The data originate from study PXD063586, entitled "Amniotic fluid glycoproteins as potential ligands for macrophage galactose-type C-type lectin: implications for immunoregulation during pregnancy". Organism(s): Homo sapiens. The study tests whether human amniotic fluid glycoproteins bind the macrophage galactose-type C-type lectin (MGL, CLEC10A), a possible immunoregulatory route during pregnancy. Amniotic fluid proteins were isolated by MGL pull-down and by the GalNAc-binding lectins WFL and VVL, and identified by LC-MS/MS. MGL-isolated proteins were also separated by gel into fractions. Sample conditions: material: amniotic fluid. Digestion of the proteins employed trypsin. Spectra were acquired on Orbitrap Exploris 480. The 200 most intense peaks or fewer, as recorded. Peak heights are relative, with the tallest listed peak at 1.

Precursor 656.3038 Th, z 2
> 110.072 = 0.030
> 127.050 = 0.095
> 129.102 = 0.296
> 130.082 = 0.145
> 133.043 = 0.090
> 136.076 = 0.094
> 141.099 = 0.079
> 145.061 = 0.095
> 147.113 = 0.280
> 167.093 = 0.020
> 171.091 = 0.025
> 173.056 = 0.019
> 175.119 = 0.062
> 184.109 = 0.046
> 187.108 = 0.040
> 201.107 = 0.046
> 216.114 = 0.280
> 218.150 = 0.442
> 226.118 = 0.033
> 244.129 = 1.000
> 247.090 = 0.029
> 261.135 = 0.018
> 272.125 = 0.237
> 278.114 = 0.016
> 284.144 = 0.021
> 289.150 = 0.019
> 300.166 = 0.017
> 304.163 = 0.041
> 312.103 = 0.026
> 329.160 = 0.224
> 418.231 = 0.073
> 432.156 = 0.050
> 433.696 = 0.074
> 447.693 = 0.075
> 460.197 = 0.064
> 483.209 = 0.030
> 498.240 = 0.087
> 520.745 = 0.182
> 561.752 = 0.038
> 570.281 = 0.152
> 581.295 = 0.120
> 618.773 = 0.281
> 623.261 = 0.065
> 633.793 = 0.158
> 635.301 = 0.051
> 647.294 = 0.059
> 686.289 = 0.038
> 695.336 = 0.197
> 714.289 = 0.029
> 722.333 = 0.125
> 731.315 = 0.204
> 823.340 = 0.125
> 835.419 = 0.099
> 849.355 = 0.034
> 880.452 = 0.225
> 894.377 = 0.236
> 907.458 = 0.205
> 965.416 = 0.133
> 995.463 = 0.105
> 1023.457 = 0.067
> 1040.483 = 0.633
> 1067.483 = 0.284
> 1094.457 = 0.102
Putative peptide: D(+57.02)VC(+57.02)KNYQEAK [about even]; else (+57.02)-DVC(+57.02)KNYQEAK [about even]
From protein: Albumin (ALB, P02769)
Taxon: Bos taurus
Annotated peaks, assuming the first:
  244.129 a(2)
  1040.483 y(8)
  218.150 y(2)
  129.102 y(1)-H2O
  147.113 y(1)
  272.125 b(2)
  880.452 y(7)
  520.745 y(8)++
  570.281 y(9)++
  965.416 b(7)
  1094.457 b(8)
  145.061 a(1)
  136.076 imm(Y)
  133.043 imm(C(cam))
  1023.457 y(8)-NH3
  647.294 p-H2O++
  432.156 b(3)
  483.209 b(7)++
  278.114 internal NY